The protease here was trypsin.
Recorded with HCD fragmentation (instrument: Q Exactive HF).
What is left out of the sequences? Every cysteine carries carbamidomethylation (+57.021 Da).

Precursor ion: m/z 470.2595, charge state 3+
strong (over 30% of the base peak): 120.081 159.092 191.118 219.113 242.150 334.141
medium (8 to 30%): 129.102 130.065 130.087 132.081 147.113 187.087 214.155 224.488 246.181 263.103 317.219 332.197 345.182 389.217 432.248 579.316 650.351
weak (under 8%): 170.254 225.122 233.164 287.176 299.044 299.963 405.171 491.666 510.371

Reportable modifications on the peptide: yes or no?
The answer is no.

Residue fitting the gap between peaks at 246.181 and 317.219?
The interval measures 71.038 and matches alanine (A), residue mass 71.037.

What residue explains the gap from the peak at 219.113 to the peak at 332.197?
The peaks are 113.084 apart, matching leucine or isoleucine (L/I) with residue mass 113.084.

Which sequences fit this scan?
  AFIQLWAFDAVK (very high, 99%)

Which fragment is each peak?
- imm. F, 120.081
- y1-18, 129.102
- y1-17, 130.087
- y1, 147.113
- imm. W, 159.092
- a2, 191.118
- internal IQ-28, 214.155
- b2, 219.113
- internal IQ, 242.150
- y2, 246.181
- internal FD, 263.103
- y3, 317.219
- b3, 332.197
- internal AFD, 334.141
- internal FIQ, 389.217
- y4, 432.248
- y5, 579.316
- y6, 650.351

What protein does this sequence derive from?
Protein AMBP (AMBP, P02760), residues 298 to 309.